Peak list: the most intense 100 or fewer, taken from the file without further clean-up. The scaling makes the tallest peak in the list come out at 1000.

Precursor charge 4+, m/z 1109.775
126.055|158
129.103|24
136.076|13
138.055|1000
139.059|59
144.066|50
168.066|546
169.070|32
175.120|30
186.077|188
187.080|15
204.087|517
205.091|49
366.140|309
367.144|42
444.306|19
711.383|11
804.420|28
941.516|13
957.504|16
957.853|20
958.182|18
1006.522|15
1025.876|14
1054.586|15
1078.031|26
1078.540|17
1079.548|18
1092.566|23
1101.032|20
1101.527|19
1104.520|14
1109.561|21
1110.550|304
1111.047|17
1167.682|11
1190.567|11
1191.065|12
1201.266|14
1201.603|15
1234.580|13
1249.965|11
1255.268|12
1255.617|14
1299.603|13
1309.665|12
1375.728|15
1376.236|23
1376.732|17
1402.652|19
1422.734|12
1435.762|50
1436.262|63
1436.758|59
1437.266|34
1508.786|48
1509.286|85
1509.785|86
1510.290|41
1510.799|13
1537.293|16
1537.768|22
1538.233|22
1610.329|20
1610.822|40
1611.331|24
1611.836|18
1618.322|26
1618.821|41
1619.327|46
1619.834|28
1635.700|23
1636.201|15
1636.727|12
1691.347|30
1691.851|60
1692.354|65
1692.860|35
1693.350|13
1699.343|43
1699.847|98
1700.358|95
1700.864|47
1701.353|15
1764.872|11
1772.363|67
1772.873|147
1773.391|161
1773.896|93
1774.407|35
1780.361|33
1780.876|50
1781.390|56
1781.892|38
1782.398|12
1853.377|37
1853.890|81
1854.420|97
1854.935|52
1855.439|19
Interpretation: KIESINQQLLPLGN(HexNAc4Hex5Fuc1)ISDNMDRIR
Confidence: good
Other possibilities: none close
Molecular formula: C181H307N39O86S; Monoisotopic mass: 4435.0569 Da; Share of listed intensity explained: 63%; Protein match: Laminin subunit alpha-3 (LAMA3, Q16787); Residues: 2352-2374; Order taken from the database: K1-Q8, P11-D17, N18-D20, R21-I22
Fragment annotation: 138.055 -> HexNAc fragment oxonium | 139.059 -> HexNAc fragment oxonium isotope | 144.066 -> HexNAc fragment oxonium | 168.066 -> HexNAc-2H2O oxonium | 169.070 -> HexNAc-2H2O oxonium isotope | 175.120 -> y1 | 186.077 -> HexNAc-H2O oxonium | 187.080 -> HexNAc-H2O oxonium isotope | 204.087 -> HexNAc oxonium | 205.091 -> HexNAc oxonium isotope | 366.140 -> HexHexNAc oxonium | 367.144 -> HexHexNAc oxonium isotope | 444.306 -> y3 | 804.420 -> y6 | 941.516 -> b8 | 957.504 -> Y1(3+) | 1054.586 -> b9 | 1167.682 -> b10 | 1435.762 -> Y1(2+) | 1436.262 -> Y1(2+) isotope | 1436.758 -> Y1(2+) 2nd isotope | 1437.266 -> Y1(2+) 3rd isotope | 1508.786 -> Y1+Fuc(2+) | 1509.286 -> Y1+Fuc(2+) isotope | 1509.785 -> Y1+Fuc(2+) 2nd isotope | 1510.290 -> Y1+Fuc(2+) 3rd isotope | 1537.293 -> Y2(2+) | 1610.329 -> Y2+Fuc(2+) | 1610.822 -> Y2+Fuc(2+) isotope | 1611.331 -> Y2+Fuc(2+) 2nd isotope | 1611.836 -> Y2+Fuc(2+) 3rd isotope | 1618.322 -> Y3(2+) | 1618.821 -> Y3(2+) isotope | 1619.327 -> Y3(2+) 2nd isotope | 1619.834 -> Y3(2+) 3rd isotope | 1699.343 -> Y4(2+) | 1699.847 -> Y4(2+) isotope | 1700.358 -> Y4(2+) 2nd isotope | 1700.864 -> Y4(2+) 3rd isotope

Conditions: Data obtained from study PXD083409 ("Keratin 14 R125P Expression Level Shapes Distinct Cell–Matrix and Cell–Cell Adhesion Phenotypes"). Taxonomy: Homo sapiens. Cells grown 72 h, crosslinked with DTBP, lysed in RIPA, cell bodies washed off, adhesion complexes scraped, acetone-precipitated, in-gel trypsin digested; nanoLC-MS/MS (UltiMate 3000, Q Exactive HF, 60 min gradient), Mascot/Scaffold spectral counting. Recorded for this sample: material: integrin adhesion complexes from keratinocytes; time: 72 h culture; extract: DTBP-crosslinked integrin adhesion complex isolation, in-gel trypsin digestion. Enzyme: trypsin. MS used: Q Exactive HF.